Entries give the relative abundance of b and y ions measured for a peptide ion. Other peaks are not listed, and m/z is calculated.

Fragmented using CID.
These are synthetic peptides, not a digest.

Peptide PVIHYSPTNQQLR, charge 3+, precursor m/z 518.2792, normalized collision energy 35
175.119 <11> "y1+"
197.128 <8> "b2+"
224.139 <2> "b4++"
272.664 <3> "y4++"
288.203 <15> "y2+"
305.671 <10> "b5++"
310.213 <3> "b3+"
329.685 <11> "y5++"
349.187 <73> "b6++"
380.209 <2> "y6++"
397.713 <14> "b7++"
416.262 <31> "y3+"
428.735 <100> "y7++"
447.271 <34> "b4+"
448.237 <50> "b8++"
472.251 <20> "y8++"
505.259 <16> "b9++"
544.320 <42> "y4+"
553.783 <5> "y9++"
569.288 <17> "b10++"
610.335 <14> "b5+"
622.313 <3> "y10++"
633.317 <16> "b11++"
658.363 <50> "y5+"
678.855 <48> "y11++"
689.859 <4> "b12++"
697.367 <74> "b6+"
728.389 <7> "y12++"
759.411 <13> "y6+"
794.420 <2> "b7+"
856.464 <32> "y7+"
895.467 <8> "b8+"
943.496 <4> "y8+"
1009.510 <3> "b9+"
1106.559 <1> "y9+"

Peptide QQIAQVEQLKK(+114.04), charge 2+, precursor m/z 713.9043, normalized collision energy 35
257.124 <5> "b2+"
261.156 <49> "y1+"
370.208 <9> "b3+"
389.251 <56> "y2+"
441.246 <8> "b4+"
493.785 <3> "y7++"
502.335 <33> "y3+"
529.304 <15> "y8++"
569.304 <6> "b5+"
583.830 <2> "b10++"
585.846 <18> "y9++"
630.393 <37> "y4+"
649.875 <11> "y10++"
668.373 <13> "b6+"
759.436 <100> "y5+"
797.415 <10> "b7+"
858.504 <78> "y6+"
925.474 <6> "b8+"
986.563 <45> "y7+"
1038.558 <17> "b9+"
1057.600 <52> "y8+"
1166.653 <15> "b10+"
1170.684 <26> "y9+"
1298.743 <1> "y10+"

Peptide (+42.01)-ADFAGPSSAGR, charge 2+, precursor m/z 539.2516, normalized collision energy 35
175.119 <3> "y1+"
229.082 <1> "b2+"
232.140 <4> "y2+"
287.651 <1> "y6++"
303.178 <8> "y3+"
316.162 <1> "y7++"
351.680 <3> "y8++"
376.150 <27> "b3+"
390.210 <8> "y4+"
425.214 <13> "y9++"
447.187 <66> "b4+"
477.242 <5> "y5+"
482.728 <19> "y10++"
504.209 <40> "b5+"
574.294 <49> "y6+"
601.262 <4> "b6+"
631.316 <100> "y7+"
688.294 <9> "b7+"
702.353 <26> "y8+"
775.326 <3> "b8+"
846.363 <4> "b9+"
849.421 <1> "y9+"
903.384 <4> "b10+"

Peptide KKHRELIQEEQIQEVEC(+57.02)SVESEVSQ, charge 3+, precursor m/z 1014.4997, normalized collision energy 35
453.288 <8> "b7++"
517.317 <8> "b8++"
549.251 <3> "y5+"
550.357 <3> "b4+"
581.838 <11> "b9++"
646.359 <19> "b10++"
678.294 <3> "y6+"
679.400 <5> "b5+"
710.389 <24> "b11++"
766.931 <59> "b12++"
777.362 <5> "y7+"
792.484 <5> "b6+"
830.960 <54> "b13++"
864.395 <5> "y8+"
895.481 <57> "b14++"
905.568 <8> "b7+"
945.016 <100> "b15++"
1024.425 <3> "y9+"
1033.626 <3> "b8+"
1089.552 <16> "b17++"
1133.068 <5> "b18++"
1153.468 <14> "y10+"
1162.669 <3> "b9+"
1182.602 <43> "b19++"
1247.124 <59> "b20++"
1252.536 <5> "y11+"
1290.640 <19> "b21++"
1291.712 <14> "b10+"
1355.161 <68> "b22++"
1381.579 <5> "y12+"
1393.151 <5> "y23++"
1448.211 <57> "b24++"
1509.637 <8> "y13+"